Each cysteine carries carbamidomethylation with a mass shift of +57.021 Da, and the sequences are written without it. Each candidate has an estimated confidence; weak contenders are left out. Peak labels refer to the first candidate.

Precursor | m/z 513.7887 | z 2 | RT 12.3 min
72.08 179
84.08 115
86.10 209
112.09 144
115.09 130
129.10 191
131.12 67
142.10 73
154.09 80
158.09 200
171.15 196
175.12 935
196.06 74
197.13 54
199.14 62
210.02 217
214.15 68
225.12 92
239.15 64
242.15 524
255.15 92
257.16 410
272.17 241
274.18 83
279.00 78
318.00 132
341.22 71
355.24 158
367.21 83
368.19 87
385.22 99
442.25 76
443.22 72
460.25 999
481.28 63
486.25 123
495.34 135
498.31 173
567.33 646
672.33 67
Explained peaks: [(175.12, "y(1) +R"), (460.25, "y(4) +PST"), (672.33, "y(6) +PD"), (199.14, "b(2) +VV"), (355.24, "b(3) +R"), (567.33, "b(5) +PD"), (158.09, "y(1)-NH3"), (442.25, "y(4)-H2O"), (443.22, "y(4)-NH3"), (367.21, "b(7)-H2O^2+"), (171.15, "a(2)"), (72.08, "immonium V"), (112.09, "immonium R-NH3")]
ID: VVRPDPSTR (fairly confident, 95%)
Elemental formula: C43H75N15O14
Calculated mass: 1025.5618 Da
Precursor error: +1.0 ppm
Matched intensity: 50%
Bonds covered: 4 of 8
Species: Mus musculus
Observed mass: 1025.563 Da
Order not shown by the fragments: P4-D5, P6-T8

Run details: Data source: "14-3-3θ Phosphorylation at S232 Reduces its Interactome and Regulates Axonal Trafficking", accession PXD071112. organism=Mus musculus. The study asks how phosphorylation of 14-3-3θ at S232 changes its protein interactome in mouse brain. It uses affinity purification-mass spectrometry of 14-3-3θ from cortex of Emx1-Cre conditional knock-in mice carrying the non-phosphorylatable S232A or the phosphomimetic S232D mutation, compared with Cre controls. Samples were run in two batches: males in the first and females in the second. Sample conditions: material: cerebral cortex; genotype: Cre control; sex: female; time: 3 months of age; extract: anti-14-3-3θ immunoprecipitation. Enzyme used for proteolysis: trypsin. Instrument = LTQ Orbitrap Velos; fragmentation = HCD.